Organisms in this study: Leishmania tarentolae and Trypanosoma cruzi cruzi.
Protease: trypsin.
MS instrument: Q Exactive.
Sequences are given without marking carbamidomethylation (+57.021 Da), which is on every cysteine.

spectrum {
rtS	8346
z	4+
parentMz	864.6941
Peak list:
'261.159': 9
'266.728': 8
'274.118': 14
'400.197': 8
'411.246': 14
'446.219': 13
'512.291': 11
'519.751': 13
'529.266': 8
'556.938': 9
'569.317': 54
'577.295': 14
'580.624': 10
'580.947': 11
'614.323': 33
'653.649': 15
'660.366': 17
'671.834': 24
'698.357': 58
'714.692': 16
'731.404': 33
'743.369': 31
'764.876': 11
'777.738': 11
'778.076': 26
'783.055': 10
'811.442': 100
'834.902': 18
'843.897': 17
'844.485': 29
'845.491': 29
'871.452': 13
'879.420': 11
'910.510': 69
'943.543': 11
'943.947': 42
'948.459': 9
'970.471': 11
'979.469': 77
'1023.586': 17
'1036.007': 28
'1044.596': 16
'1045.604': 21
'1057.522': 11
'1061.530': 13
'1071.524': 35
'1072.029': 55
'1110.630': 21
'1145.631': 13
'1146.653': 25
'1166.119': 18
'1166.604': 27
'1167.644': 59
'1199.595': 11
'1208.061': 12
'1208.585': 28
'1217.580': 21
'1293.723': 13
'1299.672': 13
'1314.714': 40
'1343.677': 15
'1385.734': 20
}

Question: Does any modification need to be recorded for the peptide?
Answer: None.

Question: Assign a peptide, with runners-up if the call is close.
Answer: RNETLEKGEGIDWGTAEALAFGSLVLEGTHVR (almost certain, 99%)

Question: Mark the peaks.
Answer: 400.197 b3 | 411.246 y3 | 512.291 y4 | 529.266 b9^2+ | 569.317 y5 | 614.323 b5 | 671.834 b12^2+ | 698.357 y6 | 714.692 b20^3+ | 743.369 b6 | 764.876 b13^2+ | 811.442 y7 | 834.902 b15-18^2+ | 843.897 b15^2+ | 871.452 b7 | 879.420 b16^2+ | 910.510 y8 | 943.947 b17^2+ | 970.471 b18-18^2+ | 979.469 b18^2+ | 1023.586 y9 | 1036.007 b19^2+ | 1057.522 b9 | 1061.530 b30^3+ | 1071.524 b20^2+ | 1072.029 b20^2+ isotope | 1110.630 y10 | 1167.644 y11 | 1208.061 b23-18^2+ | 1208.585 b23-17^2+ | 1314.714 y12 | 1385.734 y13

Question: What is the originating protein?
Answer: oxoglutarate dehydrogenase (succinyl-transferring) (C3747_85g203, A0A2V2WJP5, Trypanosoma cruzi), residues 644 to 675 (not unique: other genes encoding it, 1).